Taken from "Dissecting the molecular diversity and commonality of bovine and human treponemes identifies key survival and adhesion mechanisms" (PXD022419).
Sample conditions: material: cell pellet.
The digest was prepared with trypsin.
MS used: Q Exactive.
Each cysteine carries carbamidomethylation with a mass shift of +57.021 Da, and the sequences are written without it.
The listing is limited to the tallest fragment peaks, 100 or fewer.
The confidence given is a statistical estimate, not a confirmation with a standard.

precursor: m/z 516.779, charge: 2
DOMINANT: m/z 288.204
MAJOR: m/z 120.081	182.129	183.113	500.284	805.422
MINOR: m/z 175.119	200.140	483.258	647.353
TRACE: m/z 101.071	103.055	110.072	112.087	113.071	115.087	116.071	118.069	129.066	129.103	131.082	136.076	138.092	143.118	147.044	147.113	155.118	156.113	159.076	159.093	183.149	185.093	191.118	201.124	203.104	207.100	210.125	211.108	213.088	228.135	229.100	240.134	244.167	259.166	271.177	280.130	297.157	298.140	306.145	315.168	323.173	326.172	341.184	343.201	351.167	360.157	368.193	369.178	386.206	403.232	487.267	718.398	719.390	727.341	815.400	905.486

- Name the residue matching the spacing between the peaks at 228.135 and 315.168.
  Observed difference: 87.033. Matching residue: serine (S). Residue mass: 87.032.

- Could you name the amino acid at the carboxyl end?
  Arginine (R).

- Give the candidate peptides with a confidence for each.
  QVSAFPDLR
Certainty: near certain, 99%

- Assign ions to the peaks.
  288.204: y2; 805.422: y7; 120.081: imm. F; 500.284: y4; 200.140: a2; 175.119: y1; 647.353: y5; 483.258: y4-NH3; 298.140: b3-NH3; 210.125: b2-H2O; 213.088: internal-PD; 271.177: y2-NH3; 315.168: b3; 297.157: b3-H2O; 211.108: b2-NH3; 131.082: internal-SA-CO; 368.193: b4-H2O; 228.135: b2; 101.071: a1; 403.232: y3; 326.172: internal-PDL; 159.076: internal-SA; 306.145: internal-SAF; 112.087: imm. R-NH3; 727.341: b7-H2O; 360.157: internal-FPD; 386.206: b4; 185.093: internal-PD-CO; 369.178: b4-NH3

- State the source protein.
  Pyridoxal phosphate homeostasis protein (FUT82_16385, A0A0B7GYT0, Treponema phagedenis), residues 148 to 156.

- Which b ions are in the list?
  b2, b3 and b4.